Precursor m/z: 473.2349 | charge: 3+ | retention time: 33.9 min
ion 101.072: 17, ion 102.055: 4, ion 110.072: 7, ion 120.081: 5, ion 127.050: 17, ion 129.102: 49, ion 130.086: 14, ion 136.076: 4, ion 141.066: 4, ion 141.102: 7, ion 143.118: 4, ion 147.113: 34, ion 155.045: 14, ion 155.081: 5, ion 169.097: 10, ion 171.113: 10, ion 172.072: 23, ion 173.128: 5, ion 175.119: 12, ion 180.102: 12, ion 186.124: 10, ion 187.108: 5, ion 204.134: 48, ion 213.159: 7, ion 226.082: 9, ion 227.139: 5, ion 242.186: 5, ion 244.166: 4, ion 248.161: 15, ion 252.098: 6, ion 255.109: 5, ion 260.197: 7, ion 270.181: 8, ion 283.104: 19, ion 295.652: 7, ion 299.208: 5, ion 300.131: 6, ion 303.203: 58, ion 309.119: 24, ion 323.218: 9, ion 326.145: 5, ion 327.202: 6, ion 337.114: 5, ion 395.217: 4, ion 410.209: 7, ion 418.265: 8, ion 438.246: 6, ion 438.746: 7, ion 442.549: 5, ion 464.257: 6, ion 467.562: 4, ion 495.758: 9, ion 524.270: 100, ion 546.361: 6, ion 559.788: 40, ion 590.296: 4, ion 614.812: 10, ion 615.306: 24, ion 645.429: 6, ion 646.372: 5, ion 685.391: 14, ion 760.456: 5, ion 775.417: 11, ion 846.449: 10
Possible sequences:
  GNQAGDDDVKAVTK (99%)
Modifications: none | Formula: C57H96N18O24 | Monoisotopic mass: 1416.6845 Da | Intensity explained: 54% | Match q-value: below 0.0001 | Observed mass: 1416.683 Da
Ion assignments:
  101.072 immonium Q
  129.102 y1-H2O
  130.086 y1-NH3
  143.118 internal-AV-CO
  147.113 y1
  155.045 b2-NH3
  171.113 internal-AV
  172.072 b2
  248.161 y2
  283.104 b3-NH3
  299.208 internal-VKA
  300.131 b3
  323.218 y6^2
  418.265 y4
  438.246 y8^2
  438.746 y8^2 iso1
  467.562 precursor-NH3^3
  495.758 y9^2
  524.270 y10^2
  546.361 y5
  559.788 y11^2
  614.812 y12-H2O^2
  615.306 y12-NH3^2
  645.429 y6
  760.456 y7

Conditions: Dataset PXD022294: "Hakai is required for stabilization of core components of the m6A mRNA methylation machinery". Source species: Drosophila melanogaster. Recorded for this sample: strain: S2R+; material: cells; genotype: control knockdown (lacZ dsRNA). The proteins underwent trypsin digestion. The measurements used Q Exactive Plus as the mass spectrometer and HCD for fragmentation.